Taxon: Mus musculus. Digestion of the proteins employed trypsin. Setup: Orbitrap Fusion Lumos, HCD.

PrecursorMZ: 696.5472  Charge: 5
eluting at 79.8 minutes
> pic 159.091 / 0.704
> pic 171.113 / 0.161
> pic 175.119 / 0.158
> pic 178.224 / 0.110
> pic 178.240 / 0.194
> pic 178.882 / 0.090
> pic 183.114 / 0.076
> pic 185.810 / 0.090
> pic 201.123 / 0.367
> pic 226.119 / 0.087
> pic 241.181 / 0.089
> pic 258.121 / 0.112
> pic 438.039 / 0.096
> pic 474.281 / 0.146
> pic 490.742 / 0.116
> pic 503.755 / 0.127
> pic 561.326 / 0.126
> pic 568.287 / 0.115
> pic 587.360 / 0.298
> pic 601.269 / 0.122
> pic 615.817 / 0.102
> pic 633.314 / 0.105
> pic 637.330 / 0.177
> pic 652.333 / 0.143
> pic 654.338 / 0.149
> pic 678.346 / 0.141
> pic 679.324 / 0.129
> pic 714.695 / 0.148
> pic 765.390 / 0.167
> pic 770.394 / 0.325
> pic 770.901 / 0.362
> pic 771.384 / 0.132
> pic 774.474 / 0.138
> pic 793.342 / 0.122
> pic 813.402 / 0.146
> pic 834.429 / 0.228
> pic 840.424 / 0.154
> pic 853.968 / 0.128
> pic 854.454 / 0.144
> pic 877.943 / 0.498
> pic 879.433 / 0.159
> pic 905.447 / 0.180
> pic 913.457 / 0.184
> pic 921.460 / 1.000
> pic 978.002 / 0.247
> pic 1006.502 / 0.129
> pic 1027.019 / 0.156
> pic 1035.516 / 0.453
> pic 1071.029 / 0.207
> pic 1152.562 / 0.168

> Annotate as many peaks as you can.
175.119 (y1); 474.281 (y4); 587.360 (y5); 770.394 (y12^2+); 834.429 (y13^2+); 877.943 (y14^2+); 921.460 (y15^2+); 978.002 (y16^2+); 652.333 (y16^3+); 1035.516 (y17^2+); 1071.029 (y18^2+); 905.447 (y23^3+); 171.113 (b2); 637.330 (b6); 765.390 (b7); 1152.562 (b11); 840.424 (b22^3+); 1006.502 (b10-18); 503.755 (b10-18^2+); 183.114 (internal VT-18); 201.123 (internal VT); 258.121 (internal WA); 159.091 (immonium W); 770.901 (y12^2+ isotope)

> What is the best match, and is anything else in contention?
AVTLHDQGTTQWADLSSQFYLREEDIGKNR [secure]